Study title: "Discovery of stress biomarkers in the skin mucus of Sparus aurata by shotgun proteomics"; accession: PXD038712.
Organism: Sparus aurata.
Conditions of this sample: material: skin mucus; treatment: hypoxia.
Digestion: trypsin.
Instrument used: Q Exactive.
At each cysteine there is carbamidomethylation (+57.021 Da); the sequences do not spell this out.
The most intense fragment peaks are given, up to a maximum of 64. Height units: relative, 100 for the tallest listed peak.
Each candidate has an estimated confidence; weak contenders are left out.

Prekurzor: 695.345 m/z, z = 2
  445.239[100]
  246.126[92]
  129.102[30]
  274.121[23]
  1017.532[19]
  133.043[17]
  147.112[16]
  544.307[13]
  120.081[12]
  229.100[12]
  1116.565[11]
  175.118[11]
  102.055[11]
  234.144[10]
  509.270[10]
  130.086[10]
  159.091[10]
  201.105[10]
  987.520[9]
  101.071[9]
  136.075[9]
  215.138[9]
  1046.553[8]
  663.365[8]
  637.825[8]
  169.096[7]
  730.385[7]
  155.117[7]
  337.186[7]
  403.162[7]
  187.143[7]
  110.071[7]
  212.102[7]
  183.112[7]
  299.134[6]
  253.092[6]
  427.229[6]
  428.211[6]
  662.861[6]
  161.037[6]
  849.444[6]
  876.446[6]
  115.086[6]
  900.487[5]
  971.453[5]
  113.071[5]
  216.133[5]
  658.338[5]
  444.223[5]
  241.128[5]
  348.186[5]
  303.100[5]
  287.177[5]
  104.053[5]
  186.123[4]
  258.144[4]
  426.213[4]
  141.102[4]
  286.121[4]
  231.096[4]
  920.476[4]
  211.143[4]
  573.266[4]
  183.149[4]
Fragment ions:
ion	m/z
y1 +K	147.11
y2 +S	234.14
y3 +N	348.19
y4 +P	445.24
y5 +V	544.31
y6 +W	730.39
y8 +GL	900.49
y9 +S	987.52
y10 +E	1116.57
b2 +CI	274.12
b3 +E	403.16
y1-H2O	129.10
y1-NH3	130.09
y2-H2O	216.13
y4-H2O	427.23
y4-NH3	428.21
a1	133.04
a2	246.13
int. PN	212.10
int. SGL	258.14
int. PNS	299.13
int. SGLW	444.22
E immonium	102.06
W immonium	159.09
Top candidate: CIESGLWVPNSK
Match confidence: secure
Other contenders: none
Explained intensity: 60%
Cleavages seen: 9 of 11
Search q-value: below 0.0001